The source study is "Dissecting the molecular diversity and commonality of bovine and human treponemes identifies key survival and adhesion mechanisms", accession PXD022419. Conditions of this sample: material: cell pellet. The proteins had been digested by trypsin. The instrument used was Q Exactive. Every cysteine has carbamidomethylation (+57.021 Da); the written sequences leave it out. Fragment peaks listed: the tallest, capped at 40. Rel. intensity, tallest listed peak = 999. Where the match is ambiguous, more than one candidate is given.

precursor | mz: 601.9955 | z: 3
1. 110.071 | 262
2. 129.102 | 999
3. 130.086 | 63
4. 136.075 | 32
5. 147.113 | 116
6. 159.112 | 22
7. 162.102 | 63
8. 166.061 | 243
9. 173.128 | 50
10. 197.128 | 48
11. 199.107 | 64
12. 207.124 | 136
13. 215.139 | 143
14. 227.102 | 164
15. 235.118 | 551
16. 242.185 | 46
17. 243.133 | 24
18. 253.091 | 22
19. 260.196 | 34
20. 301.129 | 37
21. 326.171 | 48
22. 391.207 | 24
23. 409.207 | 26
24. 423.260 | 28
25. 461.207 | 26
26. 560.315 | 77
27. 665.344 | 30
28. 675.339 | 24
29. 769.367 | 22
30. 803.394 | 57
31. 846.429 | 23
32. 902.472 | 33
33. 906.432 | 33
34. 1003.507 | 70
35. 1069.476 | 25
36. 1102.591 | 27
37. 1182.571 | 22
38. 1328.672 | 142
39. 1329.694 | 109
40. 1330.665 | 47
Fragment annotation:
147.11  y(1) +K
260.20  y(2) +L
423.26  y(3) +Y
560.32  y(4) +H
675.34  y(5) +D
803.39  y(6) +Q
902.47  y(7) +V
1003.51  y(8) +T
1102.59  y(9) +V
1328.67  y(11) +PE
242.19  b(2) +IK
129.10  y(1)-H2O
130.09  y(1)-NH3
326.17  internal-PEV
110.07  imm H
136.08  imm Y
Plausible peptides:
1. IKPHPEVTVQDHYLK	0.99
Formula: C83H130N22O23
Mass error: -1.8 ppm
Matched intensity: 51%
Bonds covered: 11 of 14
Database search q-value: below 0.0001
Neutral mass: 1802.965 Da
Stretches of unproven order: I1-K2, P3-H4, P5-E6